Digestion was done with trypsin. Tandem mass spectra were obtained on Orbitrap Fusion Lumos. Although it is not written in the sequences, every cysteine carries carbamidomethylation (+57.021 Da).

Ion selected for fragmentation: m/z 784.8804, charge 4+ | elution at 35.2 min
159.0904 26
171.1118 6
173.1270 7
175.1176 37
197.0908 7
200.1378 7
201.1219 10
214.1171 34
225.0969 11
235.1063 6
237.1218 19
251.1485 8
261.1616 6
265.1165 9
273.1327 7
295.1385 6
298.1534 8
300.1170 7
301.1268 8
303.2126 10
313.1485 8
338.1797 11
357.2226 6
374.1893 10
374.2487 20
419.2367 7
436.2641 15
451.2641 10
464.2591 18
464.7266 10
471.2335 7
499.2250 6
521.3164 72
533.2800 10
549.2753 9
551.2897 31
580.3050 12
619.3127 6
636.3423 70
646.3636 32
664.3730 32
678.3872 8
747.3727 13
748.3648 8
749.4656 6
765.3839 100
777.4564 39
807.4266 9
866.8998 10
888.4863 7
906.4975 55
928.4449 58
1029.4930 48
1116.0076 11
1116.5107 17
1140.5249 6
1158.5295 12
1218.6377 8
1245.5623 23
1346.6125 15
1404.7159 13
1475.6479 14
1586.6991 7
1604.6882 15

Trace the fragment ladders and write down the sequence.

Neutral precursor mass: 3135.492 Da, from m/z 784.8804 at charge 4+.

y series read C-terminus first; origin at water plus a proton (19.018):
y1 175.1176: +156.0998 = R
y2 303.2126: +128.0950 = K
y3 374.2487: +71.0361 = A
y4 521.3164: +147.0677 = F
y5 636.3423: +115.0259 = D
y6 765.3839: +129.0416 = E
y7 928.4449: +163.0610 = Y
y8 1029.4930: +101.0481 = T
y9 1158.5295: +129.0365 = E
y10 1245.5623: +87.0328 = S
y11 1346.6125: +101.0502 = T
y12 1475.6479: +129.0354 = E
y13 1604.6882: +129.0403 = E
From the last y ion up to MH+: 1531.81 = a stretch of undetermined residues

b-ion ladder, read starting at the N-terminus, from a single proton (1.007):
b2 214.1171: +213.1098 = perhaps G + R, or N + V (order unknown)
b4 464.2591: +250.1420 = perhaps H + L/I (order unknown)
b5 551.2897: +87.0306 = S
b6 664.3730: +113.0833 = L/I
b7 777.4564: +113.0834 = L/I
b8 906.4975: +129.0411 = E
b ion 1218.6377: +312.1402 = a stretch of undetermined residues
b ion 1404.7159: +186.0782 = W

The complement of y 1604.6882 lies 128.10 from b 1404.7159: K

These singly charged ions give only part of the sequence: [213.1098][250.1420]SLLE[312.1402]WKEETSETYEDFAKR. Any L could be I.

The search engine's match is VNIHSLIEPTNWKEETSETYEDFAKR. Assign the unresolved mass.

VN weighs 213.111, for the gap of 213.1098.
IH weighs 250.143, for the gap of 250.1420.
PTN weighs 312.143, for the gap of 312.1402.
Peptide mass: 3135.515 Da (calculated).

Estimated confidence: very strong, 99%
Marked peaks:
ion	m/z
W immonium	159.09
internal SL-CO	173.13
y1	175.12
b2-NH3	197.09
internal AK	200.14
internal SL	201.12
b2	214.12
internal HS	225.10
internal TY-CO	237.12
internal IH	251.15
y4++	261.16
internal TY	265.12
internal NW-CO	273.13
internal PTN-H2O	295.14
internal NW	301.13
y2	303.21
internal PTN	313.15
internal IHS	338.18
y3-NH3	357.22
y6-H2O++	374.19
y3	374.25
a4	436.26
internal IHSL	451.26
b4	464.26
y7++	464.73
internal PTNW	499.23
y4	521.32
b5-H2O	533.28
b5	551.29
y5-NH3	619.31
y5	636.34
b6-H2O	646.36
b6	664.37
y6-H2O	747.37
a7	749.47
y6	765.38
b7	777.46
y14++	866.90
b8-H2O	888.49
b8	906.50
y7	928.44
y8	1029.49
y18++	1116.01
y18++ isotope	1116.51
y9-H2O	1140.52
y9	1158.53
b11	1218.64
y10	1245.56
y11	1346.61
b12	1404.72
y12	1475.65
y13-H2O	1586.70
y13	1604.69